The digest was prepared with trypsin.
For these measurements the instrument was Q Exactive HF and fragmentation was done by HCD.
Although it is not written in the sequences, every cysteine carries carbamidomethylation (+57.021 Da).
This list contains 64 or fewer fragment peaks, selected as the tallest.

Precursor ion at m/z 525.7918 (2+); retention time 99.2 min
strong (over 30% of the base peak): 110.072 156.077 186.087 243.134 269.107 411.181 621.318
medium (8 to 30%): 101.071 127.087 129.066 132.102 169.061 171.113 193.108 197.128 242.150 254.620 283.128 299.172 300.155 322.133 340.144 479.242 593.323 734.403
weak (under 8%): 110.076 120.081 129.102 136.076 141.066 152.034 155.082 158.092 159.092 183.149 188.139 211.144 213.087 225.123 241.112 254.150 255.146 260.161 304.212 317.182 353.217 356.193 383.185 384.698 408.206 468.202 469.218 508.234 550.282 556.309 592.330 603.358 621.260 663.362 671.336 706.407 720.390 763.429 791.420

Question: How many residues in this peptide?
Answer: 10 amino acid residues.

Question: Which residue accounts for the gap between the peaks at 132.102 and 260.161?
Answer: They sit 128.059 apart, and that matches glutamine (Q) (residue mass 128.059).

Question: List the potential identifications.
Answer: HMAAPLIGQL
Confidence: secure, 99%

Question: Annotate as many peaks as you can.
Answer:
m/z 101.071: imm Q
m/z 110.072: imm H
m/z 132.102: y1+
m/z 158.092: GQ-CO internal
m/z 171.113: IG internal
m/z 183.149: PL-CO internal
m/z 186.087: GQ internal
m/z 211.144: PL internal
m/z 241.112: a2+
m/z 242.150: y2-H2O+
m/z 243.134: y2-NH3+
m/z 254.620: b5++
m/z 260.161: y2+
m/z 269.107: b2+
m/z 299.172: y3-H2O+
m/z 300.155: y3-NH3+
m/z 317.182: y3+
m/z 322.133: b3-H2O+
m/z 340.144: b3+
m/z 353.217: AAPL internal
m/z 383.185: a4+
m/z 411.181: b4+
m/z 508.234: b5+
m/z 593.323: a6+
m/z 621.318: b6+
m/z 706.407: a7+
m/z 734.403: b7+
m/z 763.429: a8+
m/z 791.420: b8+

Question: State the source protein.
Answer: Laminin subunit alpha-2 (LAMA2, P24043), residues 1290 to 1299.

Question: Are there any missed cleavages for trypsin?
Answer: Count: 0.